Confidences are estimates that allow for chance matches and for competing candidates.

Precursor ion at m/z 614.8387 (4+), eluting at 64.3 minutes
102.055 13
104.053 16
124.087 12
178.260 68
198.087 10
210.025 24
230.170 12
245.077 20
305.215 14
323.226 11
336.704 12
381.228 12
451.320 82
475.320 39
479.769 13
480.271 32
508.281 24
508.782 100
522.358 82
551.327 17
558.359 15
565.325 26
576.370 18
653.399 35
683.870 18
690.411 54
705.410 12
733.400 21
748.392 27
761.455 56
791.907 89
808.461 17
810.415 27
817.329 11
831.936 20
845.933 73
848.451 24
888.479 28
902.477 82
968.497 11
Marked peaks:
  451.320 y1 +K(+304.21)
  522.358 y2 +A
  653.399 y3 +M
  683.870 y9++
  748.392 y10++ +E
  791.907 y11++ +S
  848.451 y12++ +L
  475.320 b2 +(+304.21)-GI
  576.370 b3 +T
  690.411 b4 +N
  761.455 b5 +A
  810.415 b12++
  845.933 b13++ +A
  902.477 b14++ +L
  558.359 b3-H2O
  245.077 internal-ED
  102.055 imm. E
  104.053 imm. M
  305.215 tag ion
Rank 1: (+304.21)-GITNALSEEDREALMAK(+304.21) (almost certain)
Mass error: +0.8 ppm; Cleavages seen: 12 of 16; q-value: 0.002; Species: Mus musculus; Observed mass: 2455.326 Da; Termini: one end was not made by the enzyme

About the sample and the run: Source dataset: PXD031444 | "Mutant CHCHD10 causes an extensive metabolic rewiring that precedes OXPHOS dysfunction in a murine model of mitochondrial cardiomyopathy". Organism of origin: Mus musculus. Experimental condition: material: heart. Protein digestion was performed with trypsin. The instrument was Orbitrap Fusion Lumos, and the fragmentation method was HCD.